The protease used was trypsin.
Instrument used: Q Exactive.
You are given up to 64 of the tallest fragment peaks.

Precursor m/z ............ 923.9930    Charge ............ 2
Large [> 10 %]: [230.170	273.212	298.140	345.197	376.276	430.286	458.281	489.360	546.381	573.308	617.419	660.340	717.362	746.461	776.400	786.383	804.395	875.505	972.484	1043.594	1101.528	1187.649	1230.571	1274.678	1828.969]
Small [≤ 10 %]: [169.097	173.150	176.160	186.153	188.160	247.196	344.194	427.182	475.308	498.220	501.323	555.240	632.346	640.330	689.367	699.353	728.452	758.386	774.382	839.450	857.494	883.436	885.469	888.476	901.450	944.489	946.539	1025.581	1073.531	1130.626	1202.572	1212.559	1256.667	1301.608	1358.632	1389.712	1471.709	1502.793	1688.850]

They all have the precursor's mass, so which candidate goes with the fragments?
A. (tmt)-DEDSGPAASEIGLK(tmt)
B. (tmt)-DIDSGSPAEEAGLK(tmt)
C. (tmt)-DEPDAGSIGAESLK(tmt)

Answer: B, (tmt)-DIDSGSPAEEAGLK(tmt).

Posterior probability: 99%
Peak labels: int(PA) 169.097, cleaved tag 230.170, int(PAE) 298.140, b1 345.197, y1 376.276, int(PAEE) 427.182, a2 430.286, b2 458.281, y2 489.360, int(PAEEA) 498.220, y3 546.381, int(PAEEAG) 555.240, b3 573.308, y4 617.419, a4 632.346, b4 660.340, a5 689.367, b5-H2O 699.353, b5 717.362, y5-H2O 728.452, y5 746.461, a6 776.400, b6-H2O 786.383, b6 804.395, y6-H2O 857.494, y6 875.505, b7-H2O 883.436, b7 901.450, a8 944.489, y7 946.539, b8 972.484, y8-H2O 1025.581, y8 1043.594, a9 1073.531, b9 1101.528, y9 1130.626, y10 1187.649, a10 1202.572, b10-H2O 1212.559, b10 1230.571, y11-H2O 1256.667, y11 1274.678, b11 1301.608, b12 1358.632, y12 1389.712, b13 1471.709, y13 1502.793